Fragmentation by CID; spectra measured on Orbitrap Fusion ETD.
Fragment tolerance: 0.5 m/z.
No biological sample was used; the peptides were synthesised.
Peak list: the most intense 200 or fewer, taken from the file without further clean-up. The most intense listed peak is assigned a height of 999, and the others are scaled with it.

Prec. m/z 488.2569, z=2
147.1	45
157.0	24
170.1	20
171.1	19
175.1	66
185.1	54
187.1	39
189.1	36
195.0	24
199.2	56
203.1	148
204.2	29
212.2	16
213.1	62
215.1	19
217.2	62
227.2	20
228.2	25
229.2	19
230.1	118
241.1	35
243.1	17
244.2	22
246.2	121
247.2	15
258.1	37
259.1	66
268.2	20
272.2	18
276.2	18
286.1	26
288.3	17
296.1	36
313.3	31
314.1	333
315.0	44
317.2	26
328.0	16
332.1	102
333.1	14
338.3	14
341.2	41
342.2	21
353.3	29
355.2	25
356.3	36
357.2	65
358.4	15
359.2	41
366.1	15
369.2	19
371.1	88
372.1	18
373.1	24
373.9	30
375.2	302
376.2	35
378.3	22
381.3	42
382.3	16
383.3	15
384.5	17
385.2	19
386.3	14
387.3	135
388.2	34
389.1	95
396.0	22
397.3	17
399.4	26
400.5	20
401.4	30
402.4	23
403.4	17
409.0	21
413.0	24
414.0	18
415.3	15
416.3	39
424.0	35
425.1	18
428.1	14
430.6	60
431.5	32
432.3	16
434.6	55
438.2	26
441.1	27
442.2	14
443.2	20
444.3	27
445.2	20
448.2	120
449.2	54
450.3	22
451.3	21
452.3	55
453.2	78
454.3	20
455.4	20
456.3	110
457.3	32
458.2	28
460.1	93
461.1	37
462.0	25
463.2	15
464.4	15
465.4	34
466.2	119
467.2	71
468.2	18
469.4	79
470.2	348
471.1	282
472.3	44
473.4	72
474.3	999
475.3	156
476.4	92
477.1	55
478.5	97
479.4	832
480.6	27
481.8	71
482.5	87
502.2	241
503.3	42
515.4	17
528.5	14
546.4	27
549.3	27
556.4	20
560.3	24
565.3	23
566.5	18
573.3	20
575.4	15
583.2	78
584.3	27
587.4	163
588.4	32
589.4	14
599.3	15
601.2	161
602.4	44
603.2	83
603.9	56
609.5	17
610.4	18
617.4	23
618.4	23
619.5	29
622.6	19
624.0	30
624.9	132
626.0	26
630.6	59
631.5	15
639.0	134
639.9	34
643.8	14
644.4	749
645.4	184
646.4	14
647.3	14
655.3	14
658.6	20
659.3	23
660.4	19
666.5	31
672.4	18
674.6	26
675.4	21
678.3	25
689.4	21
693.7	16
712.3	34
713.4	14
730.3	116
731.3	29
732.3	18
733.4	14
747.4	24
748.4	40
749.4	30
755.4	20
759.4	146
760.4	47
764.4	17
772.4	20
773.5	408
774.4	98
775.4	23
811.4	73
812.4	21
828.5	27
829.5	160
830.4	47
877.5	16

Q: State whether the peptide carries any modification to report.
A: None.

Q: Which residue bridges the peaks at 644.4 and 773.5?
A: Here the gap is 129.1, a match for glutamate (E) with its residue mass of 129.0.

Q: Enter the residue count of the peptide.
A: A total of 9 residues.

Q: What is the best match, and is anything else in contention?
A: DSEGIVEVK
Assignment confidence: 0.99

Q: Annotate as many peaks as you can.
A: y1 (147.1), y2 (246.2), y3 (375.2), y4 (474.3), y5 (587.4), y6 (644.4), y7 (773.5), y7²⁺ (387.3), b2 (203.1), b3 (332.1), b4 (389.1), b5 (502.2), b6 (601.2), b7 (730.3), b8 (829.5), y4-H2O (456.3), y7-H2O (755.4), b3-H2O (314.1), b4-H2O (371.1), b6-H2O (583.2), b7-H2O (712.3), b8-H2O (811.4), a2 (175.1), precursor-H2O²⁺ (479.4), b4-H2O 13C (372.1), y3 13C (376.2), y4 13C (475.3), b5 13C (503.3), b6-H2O 13C (584.3), y5 13C (588.4), b6 13C (602.4), y6 13C (645.4), b7-H2O 13C (713.4), b7 13C (731.3), y7 13C (774.4), b8-H2O 13C (812.4), b8 13C (830.4)

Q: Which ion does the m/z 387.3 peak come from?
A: The peak at m/z 387.3 is y7²⁺: the last 7 residues (EGIVEVK), charge 2+.

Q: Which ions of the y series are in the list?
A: y1, y2, y3, y4, y5, y6 and y7.

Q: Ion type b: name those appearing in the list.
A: b2, b3, b4, b5, b6, b7 and b8.